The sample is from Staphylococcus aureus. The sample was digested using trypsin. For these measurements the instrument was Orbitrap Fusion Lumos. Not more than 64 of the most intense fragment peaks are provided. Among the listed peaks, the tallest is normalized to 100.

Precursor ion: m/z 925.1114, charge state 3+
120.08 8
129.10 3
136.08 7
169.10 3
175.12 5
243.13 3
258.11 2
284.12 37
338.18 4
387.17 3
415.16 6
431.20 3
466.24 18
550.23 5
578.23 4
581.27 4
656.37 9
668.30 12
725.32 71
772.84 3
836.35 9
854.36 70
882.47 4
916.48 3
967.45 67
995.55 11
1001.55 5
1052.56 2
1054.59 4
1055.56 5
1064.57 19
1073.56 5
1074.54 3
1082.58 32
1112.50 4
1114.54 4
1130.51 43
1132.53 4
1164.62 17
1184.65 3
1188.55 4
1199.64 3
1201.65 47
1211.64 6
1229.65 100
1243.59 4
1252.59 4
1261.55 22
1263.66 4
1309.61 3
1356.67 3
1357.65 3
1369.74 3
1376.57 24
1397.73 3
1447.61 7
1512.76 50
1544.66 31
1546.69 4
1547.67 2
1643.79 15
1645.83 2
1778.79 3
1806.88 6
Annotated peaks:
ion	m/z
y(1) +R	175.12
y(2) +Y	338.18
y(3) +Q	466.24
y(4) +D	581.27
y(5) +S	668.30
y(6) +G	725.32
y(7) +E	854.36
y(8) +L	967.45
y(9) +Y	1130.51
y(10) +M	1261.55
y(11) +D	1376.57
y(12) +A	1447.61
y(13) +P	1544.66
y(13)^2	772.84
y(15) +SF	1778.79
y(21)^2	1252.59
b(6)	656.37
b(8) +PE	882.47
b(9) +L	995.55
b(10) +S	1082.58
b(11) +F	1229.65
b(13) +PA	1397.73
b(14) +D	1512.76
b(15) +M	1643.79
b(16) +Y	1806.88
y(7)-H2O	836.35
y(9)-H2O	1112.50
b(10)-H2O	1064.57
b(11)-H2O	1211.64
a(2)	129.10
a(10)	1054.59
a(11)	1201.65
a(13)	1369.74
PA internal	169.10
LE internal	243.13
PAD internal	284.12
PADM internal	415.16
PADMY internal	578.23
imm F	120.08
imm Y	136.08
Sequence: GVLETRPELSFPADMYLEGSDQYR
Match confidence: almost certain
PTMs: none
Calculated mass: 2772.3065 Da
Precursor error: +2.1 ppm
Share of listed intensity explained: 89%
Precursor neutral mass: 2772.312 Da
Residues the ladder does not order: G1-L3, E4-R6, P7-E8